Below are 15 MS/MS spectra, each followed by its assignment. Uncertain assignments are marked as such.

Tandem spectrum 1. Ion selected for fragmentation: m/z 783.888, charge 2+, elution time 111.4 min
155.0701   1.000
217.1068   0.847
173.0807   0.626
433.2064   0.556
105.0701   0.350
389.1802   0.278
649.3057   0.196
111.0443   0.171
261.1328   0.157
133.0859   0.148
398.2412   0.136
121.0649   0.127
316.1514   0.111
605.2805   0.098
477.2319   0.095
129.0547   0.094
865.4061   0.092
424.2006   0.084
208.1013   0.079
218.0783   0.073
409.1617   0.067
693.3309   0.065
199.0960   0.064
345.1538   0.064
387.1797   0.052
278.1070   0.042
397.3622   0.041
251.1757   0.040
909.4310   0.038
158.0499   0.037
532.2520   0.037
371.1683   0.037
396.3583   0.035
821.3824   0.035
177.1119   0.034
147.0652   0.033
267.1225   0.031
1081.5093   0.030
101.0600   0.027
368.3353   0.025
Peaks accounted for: no assignments
Possible peptides: unknown

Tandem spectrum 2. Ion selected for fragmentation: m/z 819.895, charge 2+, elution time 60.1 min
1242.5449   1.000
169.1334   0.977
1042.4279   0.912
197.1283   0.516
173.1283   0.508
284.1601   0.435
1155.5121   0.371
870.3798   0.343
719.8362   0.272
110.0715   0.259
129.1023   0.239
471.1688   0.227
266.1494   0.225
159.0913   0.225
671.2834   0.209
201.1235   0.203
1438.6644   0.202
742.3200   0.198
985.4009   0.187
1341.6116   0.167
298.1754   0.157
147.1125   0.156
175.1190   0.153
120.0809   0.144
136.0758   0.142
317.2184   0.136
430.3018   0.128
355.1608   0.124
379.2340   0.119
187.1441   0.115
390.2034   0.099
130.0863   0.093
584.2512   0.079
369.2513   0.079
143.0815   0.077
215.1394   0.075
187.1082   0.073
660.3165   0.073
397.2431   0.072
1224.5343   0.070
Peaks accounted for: no assignments
Possible peptides: not identified

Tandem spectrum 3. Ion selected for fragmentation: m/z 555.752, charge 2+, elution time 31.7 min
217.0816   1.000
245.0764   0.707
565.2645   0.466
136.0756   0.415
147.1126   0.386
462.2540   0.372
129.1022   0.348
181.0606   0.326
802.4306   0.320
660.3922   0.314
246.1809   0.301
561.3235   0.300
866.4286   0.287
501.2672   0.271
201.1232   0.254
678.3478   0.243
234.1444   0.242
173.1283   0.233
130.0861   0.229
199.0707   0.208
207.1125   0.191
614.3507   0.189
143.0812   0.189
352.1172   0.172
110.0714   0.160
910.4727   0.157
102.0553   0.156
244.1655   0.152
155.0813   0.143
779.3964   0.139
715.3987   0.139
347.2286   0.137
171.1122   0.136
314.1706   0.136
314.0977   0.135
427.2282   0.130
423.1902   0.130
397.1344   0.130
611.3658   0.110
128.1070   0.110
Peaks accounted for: no assignments
Possible peptides: no confident match

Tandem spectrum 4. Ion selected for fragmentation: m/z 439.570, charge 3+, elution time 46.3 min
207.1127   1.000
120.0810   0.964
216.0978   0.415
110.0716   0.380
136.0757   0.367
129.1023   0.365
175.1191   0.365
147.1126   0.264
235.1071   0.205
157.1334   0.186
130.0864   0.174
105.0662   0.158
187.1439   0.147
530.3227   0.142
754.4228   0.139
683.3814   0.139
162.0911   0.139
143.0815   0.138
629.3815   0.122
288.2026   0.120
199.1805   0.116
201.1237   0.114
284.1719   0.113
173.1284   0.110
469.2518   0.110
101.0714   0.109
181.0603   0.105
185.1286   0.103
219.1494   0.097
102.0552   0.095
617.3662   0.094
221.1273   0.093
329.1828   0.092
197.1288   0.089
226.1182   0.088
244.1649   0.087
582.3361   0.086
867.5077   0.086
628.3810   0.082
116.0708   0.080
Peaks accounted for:
- y_1 +K, 147.1126
- y_2 +H, 284.1719
- y_4 +AN, 469.2518
- y_5 +L, 582.3361
- y_6 +T, 683.3814
- y_7 +A, 754.4228
- y_8 +L, 867.5077
- b_2 +SF, 235.1071
- y_1-H2O, 129.1023
- y_1-NH3, 130.0864
- a_2, 207.1127
- int(LA-CO), 157.1334
- int(LA), 185.1286
- int(SQ), 216.0978
- int(SQL), 329.1828
- immonium Q, 101.0714
- immonium H, 110.0716
- immonium F, 120.0810
Possible peptides:
#1 SFSQLATLANHK, probability 99%

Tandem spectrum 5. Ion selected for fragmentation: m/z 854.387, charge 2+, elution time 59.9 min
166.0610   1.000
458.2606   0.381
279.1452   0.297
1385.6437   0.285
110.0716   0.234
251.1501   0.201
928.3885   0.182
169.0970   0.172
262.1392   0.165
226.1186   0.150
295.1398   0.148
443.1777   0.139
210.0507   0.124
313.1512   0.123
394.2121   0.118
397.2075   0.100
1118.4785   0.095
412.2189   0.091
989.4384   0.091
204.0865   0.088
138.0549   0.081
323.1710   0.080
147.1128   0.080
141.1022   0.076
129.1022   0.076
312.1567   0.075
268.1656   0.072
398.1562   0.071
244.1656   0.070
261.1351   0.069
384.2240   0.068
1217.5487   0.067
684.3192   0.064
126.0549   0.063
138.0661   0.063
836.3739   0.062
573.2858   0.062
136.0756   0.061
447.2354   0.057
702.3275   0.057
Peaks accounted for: no assignments
Possible peptides: no peptide assigned

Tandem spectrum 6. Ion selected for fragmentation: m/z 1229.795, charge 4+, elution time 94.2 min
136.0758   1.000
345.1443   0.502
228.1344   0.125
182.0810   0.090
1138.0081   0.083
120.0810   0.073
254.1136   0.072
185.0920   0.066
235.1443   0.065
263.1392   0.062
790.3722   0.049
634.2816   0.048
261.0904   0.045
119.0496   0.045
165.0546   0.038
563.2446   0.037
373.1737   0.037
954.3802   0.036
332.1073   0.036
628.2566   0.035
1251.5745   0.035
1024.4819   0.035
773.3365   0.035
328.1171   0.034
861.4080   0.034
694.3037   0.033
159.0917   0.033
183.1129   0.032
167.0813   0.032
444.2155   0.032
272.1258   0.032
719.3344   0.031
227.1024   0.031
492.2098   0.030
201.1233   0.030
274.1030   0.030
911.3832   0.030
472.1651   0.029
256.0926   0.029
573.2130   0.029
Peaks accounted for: no assignments
Possible peptides: no peptide assigned

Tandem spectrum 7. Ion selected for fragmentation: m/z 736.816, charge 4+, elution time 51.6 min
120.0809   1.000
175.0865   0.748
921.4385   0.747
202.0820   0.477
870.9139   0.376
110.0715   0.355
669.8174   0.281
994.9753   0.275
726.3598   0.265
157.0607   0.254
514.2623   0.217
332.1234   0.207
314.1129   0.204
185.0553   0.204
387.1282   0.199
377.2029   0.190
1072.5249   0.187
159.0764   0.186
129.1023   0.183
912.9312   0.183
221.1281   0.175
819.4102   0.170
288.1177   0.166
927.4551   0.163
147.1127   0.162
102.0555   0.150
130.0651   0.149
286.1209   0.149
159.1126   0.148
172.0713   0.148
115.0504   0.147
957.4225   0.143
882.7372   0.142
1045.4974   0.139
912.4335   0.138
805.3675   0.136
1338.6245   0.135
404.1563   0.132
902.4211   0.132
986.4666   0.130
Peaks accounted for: no assignments
Possible peptides: no peptide assigned

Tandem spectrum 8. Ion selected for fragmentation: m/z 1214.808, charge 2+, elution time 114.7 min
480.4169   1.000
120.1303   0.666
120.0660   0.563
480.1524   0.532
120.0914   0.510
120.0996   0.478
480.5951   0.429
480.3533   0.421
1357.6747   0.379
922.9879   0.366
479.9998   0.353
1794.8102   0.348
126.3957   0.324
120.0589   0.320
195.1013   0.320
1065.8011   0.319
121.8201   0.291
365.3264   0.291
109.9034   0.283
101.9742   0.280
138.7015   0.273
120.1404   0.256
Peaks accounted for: no assignments
Possible peptides: no reliable match

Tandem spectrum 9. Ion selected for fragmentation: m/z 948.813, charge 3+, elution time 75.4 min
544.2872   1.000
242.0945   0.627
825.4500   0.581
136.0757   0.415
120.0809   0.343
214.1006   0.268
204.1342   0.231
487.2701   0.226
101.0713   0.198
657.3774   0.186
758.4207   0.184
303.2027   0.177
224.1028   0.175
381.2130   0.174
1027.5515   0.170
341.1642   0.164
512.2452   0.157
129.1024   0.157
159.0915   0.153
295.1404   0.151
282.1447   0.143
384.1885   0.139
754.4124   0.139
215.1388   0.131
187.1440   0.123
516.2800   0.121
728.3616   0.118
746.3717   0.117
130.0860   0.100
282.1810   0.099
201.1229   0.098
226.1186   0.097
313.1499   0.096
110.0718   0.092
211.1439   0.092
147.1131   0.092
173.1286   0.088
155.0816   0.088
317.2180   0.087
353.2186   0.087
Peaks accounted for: no assignments
Possible peptides: unknown

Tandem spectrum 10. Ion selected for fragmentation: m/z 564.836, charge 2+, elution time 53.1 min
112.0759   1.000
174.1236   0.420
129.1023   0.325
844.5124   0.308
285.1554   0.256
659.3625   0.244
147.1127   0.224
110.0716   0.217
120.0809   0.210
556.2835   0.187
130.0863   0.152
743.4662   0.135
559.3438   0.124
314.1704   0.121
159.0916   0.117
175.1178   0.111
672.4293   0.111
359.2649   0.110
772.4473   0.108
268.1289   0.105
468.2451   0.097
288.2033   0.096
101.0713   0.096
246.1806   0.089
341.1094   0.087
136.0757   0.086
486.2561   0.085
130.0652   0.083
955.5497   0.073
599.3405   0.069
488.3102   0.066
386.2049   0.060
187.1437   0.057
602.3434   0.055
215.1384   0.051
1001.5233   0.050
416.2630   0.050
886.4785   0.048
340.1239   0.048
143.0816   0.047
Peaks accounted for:
- y_1 +K, 147.1127
- y_2 +V, 246.1806
- y_3 +I, 359.2649
- y_7, 772.4473
- y_1-H2O, 129.1023
- y_1-NH3, 130.0863
Possible peptides:
#1 VKEIANDIVK, probability 90%

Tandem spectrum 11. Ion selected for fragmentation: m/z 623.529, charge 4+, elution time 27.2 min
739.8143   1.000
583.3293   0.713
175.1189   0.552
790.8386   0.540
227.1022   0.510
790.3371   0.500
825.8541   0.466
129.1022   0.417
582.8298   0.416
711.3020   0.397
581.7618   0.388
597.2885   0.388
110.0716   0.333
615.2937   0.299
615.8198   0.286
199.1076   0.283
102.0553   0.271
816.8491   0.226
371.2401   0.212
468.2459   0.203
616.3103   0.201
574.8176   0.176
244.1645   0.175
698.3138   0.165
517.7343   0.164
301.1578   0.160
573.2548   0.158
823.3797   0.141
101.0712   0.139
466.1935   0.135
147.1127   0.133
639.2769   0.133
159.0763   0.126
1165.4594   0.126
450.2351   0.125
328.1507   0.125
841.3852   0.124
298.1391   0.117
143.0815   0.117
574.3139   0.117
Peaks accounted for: no assignments
Possible peptides: no peptide assigned

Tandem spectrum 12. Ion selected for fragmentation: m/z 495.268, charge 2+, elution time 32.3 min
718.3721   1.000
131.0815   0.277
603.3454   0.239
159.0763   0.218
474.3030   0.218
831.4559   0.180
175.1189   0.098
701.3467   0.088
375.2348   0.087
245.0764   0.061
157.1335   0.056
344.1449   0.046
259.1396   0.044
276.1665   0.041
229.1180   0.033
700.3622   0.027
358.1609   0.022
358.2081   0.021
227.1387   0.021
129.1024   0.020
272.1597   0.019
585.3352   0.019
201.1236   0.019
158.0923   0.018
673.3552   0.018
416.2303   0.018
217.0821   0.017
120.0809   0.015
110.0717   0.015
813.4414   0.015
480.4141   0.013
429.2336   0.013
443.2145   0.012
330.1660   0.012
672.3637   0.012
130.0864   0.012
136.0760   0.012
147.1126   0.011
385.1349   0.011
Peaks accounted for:
- y_1 +R, 175.1189
- y_3 +LS, 375.2348
- y_4 +V, 474.3030
- y_5 +E, 603.3454
- y_6 +D, 718.3721
- b_2 +SL, 201.1236
- b_3 +A, 272.1597
- y_1-NH3, 158.0923
- y_3-NH3, 358.2081
- y_5-H2O, 585.3352
- y_6-H2O, 700.3622
- y_6-NH3, 701.3467
- int(DE-CO), 217.0821
- int(EV), 229.1180
- int(DE), 245.0764
- int(DEV), 344.1449
- int(EVLS), 429.2336
Possible peptides:
#1 SLADEVLSR, probability 98%

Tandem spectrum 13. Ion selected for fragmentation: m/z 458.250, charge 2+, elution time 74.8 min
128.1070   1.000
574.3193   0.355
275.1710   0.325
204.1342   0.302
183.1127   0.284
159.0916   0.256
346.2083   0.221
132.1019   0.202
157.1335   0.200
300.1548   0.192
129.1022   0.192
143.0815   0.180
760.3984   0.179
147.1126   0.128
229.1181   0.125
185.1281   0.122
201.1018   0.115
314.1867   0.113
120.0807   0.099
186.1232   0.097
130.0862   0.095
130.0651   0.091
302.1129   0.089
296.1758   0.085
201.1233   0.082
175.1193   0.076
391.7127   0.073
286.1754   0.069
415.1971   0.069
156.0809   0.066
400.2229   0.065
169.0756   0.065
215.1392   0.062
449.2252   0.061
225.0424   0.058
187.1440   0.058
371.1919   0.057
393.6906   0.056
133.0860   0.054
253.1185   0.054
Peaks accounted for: no assignments
Possible peptides: no confident match

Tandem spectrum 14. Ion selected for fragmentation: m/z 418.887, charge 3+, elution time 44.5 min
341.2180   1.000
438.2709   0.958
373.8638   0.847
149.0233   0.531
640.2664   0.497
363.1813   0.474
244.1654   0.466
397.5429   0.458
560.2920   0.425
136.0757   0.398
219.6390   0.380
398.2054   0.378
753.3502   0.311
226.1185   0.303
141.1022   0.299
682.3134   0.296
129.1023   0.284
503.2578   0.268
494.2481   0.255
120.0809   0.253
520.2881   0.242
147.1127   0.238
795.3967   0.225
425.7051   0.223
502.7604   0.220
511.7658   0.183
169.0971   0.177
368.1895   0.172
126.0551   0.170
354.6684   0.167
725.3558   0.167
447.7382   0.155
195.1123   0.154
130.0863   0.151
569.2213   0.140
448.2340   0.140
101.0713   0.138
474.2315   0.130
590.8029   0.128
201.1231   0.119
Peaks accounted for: no assignments
Possible peptides: none found

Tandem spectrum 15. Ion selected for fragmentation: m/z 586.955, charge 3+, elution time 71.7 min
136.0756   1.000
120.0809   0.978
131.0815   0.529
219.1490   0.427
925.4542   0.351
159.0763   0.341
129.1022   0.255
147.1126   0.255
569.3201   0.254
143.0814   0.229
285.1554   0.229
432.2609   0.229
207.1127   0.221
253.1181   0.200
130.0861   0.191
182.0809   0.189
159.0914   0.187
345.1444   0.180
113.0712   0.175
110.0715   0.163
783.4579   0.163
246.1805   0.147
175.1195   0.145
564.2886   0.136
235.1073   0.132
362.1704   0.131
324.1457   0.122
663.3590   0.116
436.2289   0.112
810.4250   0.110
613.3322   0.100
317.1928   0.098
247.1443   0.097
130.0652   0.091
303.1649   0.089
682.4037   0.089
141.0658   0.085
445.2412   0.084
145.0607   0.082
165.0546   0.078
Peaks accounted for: no assignments
Possible peptides: none found

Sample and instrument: organism=Drosophila melanogaster. The proteins had been digested by trypsin. The spectra come from Q Exactive, and fragmentation was by HCD.